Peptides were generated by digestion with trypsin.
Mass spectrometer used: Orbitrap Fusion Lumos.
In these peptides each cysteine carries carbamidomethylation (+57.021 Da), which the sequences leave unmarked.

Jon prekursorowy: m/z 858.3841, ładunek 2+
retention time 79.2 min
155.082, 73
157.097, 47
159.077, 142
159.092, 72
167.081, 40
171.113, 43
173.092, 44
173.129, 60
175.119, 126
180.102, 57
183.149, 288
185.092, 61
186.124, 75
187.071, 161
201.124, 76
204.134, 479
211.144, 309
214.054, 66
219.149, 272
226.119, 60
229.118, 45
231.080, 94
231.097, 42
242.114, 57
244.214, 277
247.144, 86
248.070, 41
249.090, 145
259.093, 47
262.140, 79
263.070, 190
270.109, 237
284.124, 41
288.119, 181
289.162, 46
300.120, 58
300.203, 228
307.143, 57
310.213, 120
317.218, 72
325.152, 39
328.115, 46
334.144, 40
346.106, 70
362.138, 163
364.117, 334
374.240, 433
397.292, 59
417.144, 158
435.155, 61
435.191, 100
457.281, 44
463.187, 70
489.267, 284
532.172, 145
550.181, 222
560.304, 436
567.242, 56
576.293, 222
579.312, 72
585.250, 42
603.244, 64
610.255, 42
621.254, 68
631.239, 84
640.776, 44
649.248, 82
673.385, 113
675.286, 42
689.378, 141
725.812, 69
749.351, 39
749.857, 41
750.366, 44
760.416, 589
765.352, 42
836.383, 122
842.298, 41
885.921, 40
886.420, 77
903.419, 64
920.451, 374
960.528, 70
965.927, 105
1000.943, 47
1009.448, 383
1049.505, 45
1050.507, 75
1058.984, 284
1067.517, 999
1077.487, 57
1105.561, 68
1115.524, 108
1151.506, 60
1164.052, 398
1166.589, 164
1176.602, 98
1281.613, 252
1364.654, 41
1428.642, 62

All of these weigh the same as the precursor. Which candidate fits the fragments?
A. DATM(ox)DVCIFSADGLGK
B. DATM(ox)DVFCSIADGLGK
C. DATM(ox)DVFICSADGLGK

B. Matched b and y ions stand at 15 for A, 18 for B and 16 for C.

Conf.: 0.99
Peak labels:
ion	m/z
y2	204.134
y3	317.218
y4	374.240
y5	489.267
y6	560.304
y7	673.385
y8	760.416
y9	920.451
y10	1067.517
y11	1166.589
y12	1281.613
y13	1428.642
y14++	765.352
b2	187.071
b3	288.119
b4	435.155
b5	550.181
b6	649.248
y2-H2O	186.124
y9-NH3	903.419
y10-H2O	1049.505
y13-CH4SO	1364.654
b3-H2O	270.109
b4-H2O	417.144
b5-H2O	532.172
b6-CH4SO	585.250
b6-H2O	631.239
a2	159.077
a6	621.254
int(AT-H2O)	155.082
int(GL)	171.113
int(AT)	173.092
int(SI-CO)	173.129
int(SI)	201.124
int(VF-CO)	219.149
int(TM(ox)-H2O)	231.080
int(VF)	247.144
int(CS)	248.070
int(TM(ox))	249.090
int(M(ox)D)	263.070
int(TM(ox)D-H2O)	346.106
int(M(ox)DV)	362.138
int(TM(ox)D)	364.117
int(TM(ox)DV)	463.187